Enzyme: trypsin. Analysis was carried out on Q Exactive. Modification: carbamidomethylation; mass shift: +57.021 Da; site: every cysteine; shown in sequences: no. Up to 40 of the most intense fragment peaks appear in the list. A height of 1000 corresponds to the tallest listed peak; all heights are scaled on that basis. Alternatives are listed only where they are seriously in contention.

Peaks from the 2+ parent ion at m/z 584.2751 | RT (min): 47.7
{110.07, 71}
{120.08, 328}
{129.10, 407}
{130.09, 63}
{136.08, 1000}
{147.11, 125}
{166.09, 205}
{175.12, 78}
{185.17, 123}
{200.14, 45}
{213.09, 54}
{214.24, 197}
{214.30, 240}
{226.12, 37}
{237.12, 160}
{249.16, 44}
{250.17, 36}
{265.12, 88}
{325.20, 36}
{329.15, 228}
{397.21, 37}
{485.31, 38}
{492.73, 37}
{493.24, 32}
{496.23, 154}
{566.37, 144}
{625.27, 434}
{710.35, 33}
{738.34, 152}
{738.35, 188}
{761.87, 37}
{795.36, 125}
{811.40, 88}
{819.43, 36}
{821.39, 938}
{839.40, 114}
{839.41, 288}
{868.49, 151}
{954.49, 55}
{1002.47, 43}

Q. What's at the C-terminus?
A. Residue: phenylalanine (F).

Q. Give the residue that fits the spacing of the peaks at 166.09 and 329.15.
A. The separation is 163.06, consistent with tyrosine (Y) at residue mass 163.06.

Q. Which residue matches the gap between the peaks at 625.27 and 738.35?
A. The interval measures 113.08 and matches leucine or isoleucine (L/I), residue mass 113.08.

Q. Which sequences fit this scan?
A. SRHDELTYF
How sure: 99%

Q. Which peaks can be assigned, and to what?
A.
110.07 imm H
120.08 imm F
136.08 imm Y
166.09 y1
329.15 y2
492.73 b8-H2O 2+
496.23 b4
625.27 b5
710.35 a6
738.35 b6
821.39 b7-H2O
839.40 b7
1002.47 b8

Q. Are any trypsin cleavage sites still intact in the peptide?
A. Yes; the enzyme missed 1, after R2.

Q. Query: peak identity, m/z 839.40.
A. Ion: b7. m/z: 839.40. Corresponds to the first 7 residues (SRHDELT), charge 1+.